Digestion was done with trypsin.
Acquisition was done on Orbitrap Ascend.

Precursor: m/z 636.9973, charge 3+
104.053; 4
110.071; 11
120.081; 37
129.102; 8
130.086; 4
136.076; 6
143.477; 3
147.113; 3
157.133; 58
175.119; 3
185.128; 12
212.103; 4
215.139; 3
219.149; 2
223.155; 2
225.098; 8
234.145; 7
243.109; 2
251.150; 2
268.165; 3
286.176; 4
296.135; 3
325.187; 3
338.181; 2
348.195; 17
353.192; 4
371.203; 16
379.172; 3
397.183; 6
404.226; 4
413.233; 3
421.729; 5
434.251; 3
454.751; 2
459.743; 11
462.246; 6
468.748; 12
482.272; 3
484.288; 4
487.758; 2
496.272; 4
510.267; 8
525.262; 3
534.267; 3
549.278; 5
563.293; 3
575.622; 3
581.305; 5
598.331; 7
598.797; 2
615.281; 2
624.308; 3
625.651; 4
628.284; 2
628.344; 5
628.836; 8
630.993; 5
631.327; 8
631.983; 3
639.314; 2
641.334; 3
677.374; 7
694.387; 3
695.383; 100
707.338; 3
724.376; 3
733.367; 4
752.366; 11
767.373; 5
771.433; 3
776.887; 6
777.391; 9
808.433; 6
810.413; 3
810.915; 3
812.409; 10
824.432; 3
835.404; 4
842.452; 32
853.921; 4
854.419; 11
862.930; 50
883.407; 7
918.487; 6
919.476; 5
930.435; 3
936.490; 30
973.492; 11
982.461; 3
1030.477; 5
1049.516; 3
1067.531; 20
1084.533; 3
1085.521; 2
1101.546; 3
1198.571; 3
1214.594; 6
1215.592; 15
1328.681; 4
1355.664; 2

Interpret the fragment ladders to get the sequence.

Precursor neutral mass is 1907.970 Da (m/z 636.9973, charge state 3+).

We read the y series from the C-terminus, starting from water plus a proton (19.018):
y1 147.113: +128.095 = K
y2 234.145: +87.032 = S
y3 371.203: +137.058 = H
y4 484.288: +113.085 = L/I
y5 598.331: +114.043 = N
y6 695.383: +97.052 = P
y7 842.452: +147.069 = F
y8 973.492: +131.040 = M
y9 1101.546: +128.054 = Q
y10 1215.592: +114.046 = N
y11 1328.681: +113.089 = L/I
Remaining mass between the last y ion and MH+: 580.30 = a gap, not read here

b-ion ladder, read starting at the N-terminus, from a single proton (1.007):
b2 185.128: +184.121 = a gap that may be A + L/I (this step gives no order)
b3 286.176: +101.048 = T
b? 581.305: +295.129 = a gap, not read here
b? 694.387: +113.082 = L/I
b? 808.433: +114.046 = N
b? 936.490: +128.057 = Q
b? 1067.531: +131.041 = M
b? 1214.594: +147.063 = F

Together the steps give [gap 184.121]T[gap 295.129]LNQMFPNLHSK, with each open stretch written as its mass. Any L could be I.

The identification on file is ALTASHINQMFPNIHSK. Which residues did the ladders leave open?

AL weighs 184.121, for the gap of 184.121.
ASH weighs 295.128, for the gap of 295.129.
The whole peptide comes to 1907.968 Da, against 1907.970 measured.

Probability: 0.99
Peak assignments: imm(M) at 104.053; imm(H) at 110.071; imm(F) at 120.081; y1-H2O at 129.102; y1-NH3 at 130.086; y1 at 147.113; a2 at 157.133; b2 at 185.128; int PN at 212.103; int LT at 215.139; int HI-CO at 223.155; int SH at 225.098; y2 at 234.145; int NQ at 243.109; int HI at 251.150; b3-H2O at 268.165; b3 at 286.176; int ASH at 296.135; int PNI at 325.187; int SHI at 338.181; y6^2+ at 348.195; y3-H2O at 353.192; y3 at 371.203; int TASH at 397.183; y7^2+ at 421.729; b9-H2O^2+ at 459.743; int PNIH at 462.246; b9^2+ at 468.748; y4 at 484.288; b10-H2O^2+ at 525.262; b10^2+ at 534.267; int PNIHS at 549.278; b6-H2O at 563.293; y15^3+ at 575.622; b6 at 581.305; y5 at 598.331; b11-H2O^2+ at 598.797; precursor-H2O^3+ at 630.993; precursor-H2O^3+ isotope at 631.327; y6-H2O at 677.374; b7 at 694.387; y6 at 695.383; y12^2+ at 733.367; y13^2+ at 776.887; y13^2+ isotope at 777.391; b8 at 808.433; y14^2+ at 812.409; y7 at 842.452; y15-H2O^2+ at 853.921; y15-NH3^2+ at 854.419; y15^2+ at 862.930; b9-H2O at 918.487; y16^2+ at 919.476; b9 at 936.490; y8 at 973.492; b10-H2O at 1049.516; b10 at 1067.531; y9-NH3 at 1084.533; y9 at 1101.546; y10-NH3 at 1198.571; b11 at 1214.594; y10 at 1215.592; y11 at 1328.681